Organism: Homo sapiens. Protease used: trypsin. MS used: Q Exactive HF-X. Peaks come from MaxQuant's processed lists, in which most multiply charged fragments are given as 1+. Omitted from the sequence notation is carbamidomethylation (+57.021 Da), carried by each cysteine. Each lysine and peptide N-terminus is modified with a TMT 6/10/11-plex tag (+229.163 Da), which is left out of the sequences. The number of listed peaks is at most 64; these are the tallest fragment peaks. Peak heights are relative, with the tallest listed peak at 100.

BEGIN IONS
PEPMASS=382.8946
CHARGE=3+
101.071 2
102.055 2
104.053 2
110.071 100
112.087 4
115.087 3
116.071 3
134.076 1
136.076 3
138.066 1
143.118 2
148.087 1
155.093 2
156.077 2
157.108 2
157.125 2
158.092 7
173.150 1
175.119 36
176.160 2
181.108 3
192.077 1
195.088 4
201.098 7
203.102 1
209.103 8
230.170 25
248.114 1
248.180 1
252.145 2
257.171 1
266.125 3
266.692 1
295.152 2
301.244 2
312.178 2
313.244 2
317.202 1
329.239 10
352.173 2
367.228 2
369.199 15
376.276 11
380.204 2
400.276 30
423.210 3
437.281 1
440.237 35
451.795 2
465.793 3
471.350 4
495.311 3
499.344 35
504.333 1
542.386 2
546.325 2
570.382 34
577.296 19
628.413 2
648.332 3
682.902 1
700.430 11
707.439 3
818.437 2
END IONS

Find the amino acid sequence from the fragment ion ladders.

Charge 3+ and m/z 382.8946 put the neutral mass of the precursor at 1145.662 Da.

y ladder as read from the C-terminus, with water plus a proton (19.018) as the base:
y1 175.119: +156.101 = R
y2 312.178: +137.059 = H
y3 369.199: +57.021 = G
y4 440.237: +71.038 = A
y5 577.296: +137.059 = H
y6 648.332: +71.036 = A
y8 818.437: +170.105 = a gap (could be A + V, or G + L/I, in either order)
The whole peptide (MH+) lies 328.23 above the last y ion, matching V with the terminal +229.16

b series from the N-terminal end, starting value H+ (1.007):
b1 329.239: +328.232 = V with the terminal +229.16
b2 400.276: +71.037 = A
b3 499.344: +99.068 = V
b4 570.382: +71.038 = A
b5 707.439: +137.057 = H

Spectrum assigned to VAVAHAGHR (calc. 1145.662 Da).

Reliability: 99%
Fragment annotation: 175.12 is y1, 312.18 is y2, 369.20 is y3, 440.24 is y4, 577.30 is y5, 648.33 is y6, 818.44 is y8, 329.24 is b1, 400.28 is b2, 499.34 is b3, 570.38 is b4, 707.44 is b5, 157.11 is y1-H2O, 158.09 is y1-NH3, 295.15 is y2-NH3, 352.17 is y3-NH3, 423.21 is y4-NH3, 301.24 is a1, 471.35 is a3, 542.39 is a4, 181.11 is AH-CO internal, 195.09 is GH internal, 209.10 is AH internal, 266.13 is HAG internal, 110.07 is immonium H, 112.09 is immonium R-NH3, 230.17 is intact tag